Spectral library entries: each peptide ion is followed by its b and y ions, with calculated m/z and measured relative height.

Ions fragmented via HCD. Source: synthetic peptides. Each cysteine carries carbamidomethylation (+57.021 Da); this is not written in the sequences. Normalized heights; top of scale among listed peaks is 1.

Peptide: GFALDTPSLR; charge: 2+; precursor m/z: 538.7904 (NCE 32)
pic 175.12 / 0.85 [y(1)];
pic 205.10 / 0.81 [b(2)];
pic 276.13 / 0.71 [b(3)];
pic 288.20 / 0.19 [y(2)];
pic 344.68 / 0.03 [y(6)^2];
pic 389.22 / 0.04 [b(4)];
pic 472.29 / 0.34 [y(4)];
pic 573.34 / 0.53 [y(5)];
pic 688.36 / 1.00 [y(6)];
pic 702.35 / 0.08 [b(7)];
pic 801.45 / 0.56 [y(7)];
pic 872.48 / 0.37 [y(8)]

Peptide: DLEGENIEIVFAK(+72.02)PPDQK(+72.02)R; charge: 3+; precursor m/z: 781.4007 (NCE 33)
pic 175.12 / 0.06 [y(1)];
pic 229.12 / 0.09 [b(2)];
pic 358.16 / 0.02 [b(3)];
pic 358.19 / 0.06 [y(5)^2];
pic 375.24 / 0.01 [y(2)];
pic 406.72 / 0.44 [y(6)^2];
pic 503.29 / 0.10 [y(3)];
pic 506.77 / 0.03 [y(7)^2];
pic 618.32 / 0.06 [y(4)];
pic 658.27 / 0.03 [b(6)];
pic 715.37 / 0.19 [y(5)];
pic 771.35 / 0.08 [b(7)];
pic 812.43 / 1.00 [y(6)];
pic 814.41 / 0.08 [b(14)^2];
pic 900.39 / 0.07 [b(8)];
pic 1012.54 / 0.09 [y(7)];
pic 1013.48 / 0.04 [b(9)];
pic 1083.58 / 0.08 [y(8)];
pic 1112.55 / 0.03 [b(10)];
pic 1230.65 / 0.08 [y(9)];
pic 1259.62 / 0.01 [b(11)];
pic 1329.72 / 0.03 [y(10)]

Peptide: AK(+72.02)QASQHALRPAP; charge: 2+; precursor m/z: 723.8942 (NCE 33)
pic 116.07 / 0.08 [y(1)];
pic 187.11 / 0.04 [y(2)];
pic 272.16 / 0.92 [b(2)];
pic 284.16 / 0.21 [y(3)];
pic 381.22 / 0.05 [y(7)^2];
pic 400.22 / 0.50 [b(3)];
pic 440.26 / 0.37 [y(4)];
pic 471.26 / 0.17 [b(4)];
pic 488.77 / 0.06 [y(9)^2];
pic 524.29 / 0.12 [y(10)^2];
pic 553.35 / 0.30 [y(5)];
pic 558.29 / 0.06 [b(5)];
pic 582.32 / 0.33 [b(10)^2];
pic 588.32 / 0.15 [y(11)^2];
pic 624.38 / 0.57 [y(6)];
pic 630.84 / 0.12 [b(11)^2];
pic 666.36 / 0.34 [b(12)^2];
pic 686.35 / 0.06 [b(6)];
pic 688.38 / 0.27 [y(12)^2];
pic 761.44 / 0.69 [y(7)];
pic 823.41 / 0.17 [b(7)];
pic 889.50 / 0.29 [y(8)];
pic 894.44 / 0.17 [b(8)];
pic 976.53 / 0.89 [y(9)];
pic 1007.53 / 0.14 [b(9)];
pic 1047.57 / 1.00 [y(10)];
pic 1163.63 / 0.30 [b(10)];
pic 1175.63 / 0.91 [y(11)]

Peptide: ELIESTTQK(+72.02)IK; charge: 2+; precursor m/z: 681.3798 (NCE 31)
pic 147.11 / 0.43 [y(1)];
pic 243.13 / 1.00 [b(2)];
pic 260.20 / 0.09 [y(2)];
pic 356.22 / 0.11 [b(3)];
pic 439.25 / 0.02 [y(7)^2];
pic 460.31 / 0.28 [y(3)];
pic 485.26 / 0.07 [b(4)];
pic 560.32 / 0.04 [y(9)^2];
pic 572.29 / 0.01 [b(5)];
pic 588.37 / 0.08 [y(4)];
pic 689.42 / 0.16 [y(5)];
pic 790.47 / 0.21 [y(6)];
pic 877.50 / 0.49 [y(7)];
pic 1006.54 / 0.50 [y(8)];
pic 1102.56 / 0.01 [b(9)];
pic 1119.63 / 0.22 [y(9)];
pic 1232.71 / 0.01 [y(10)]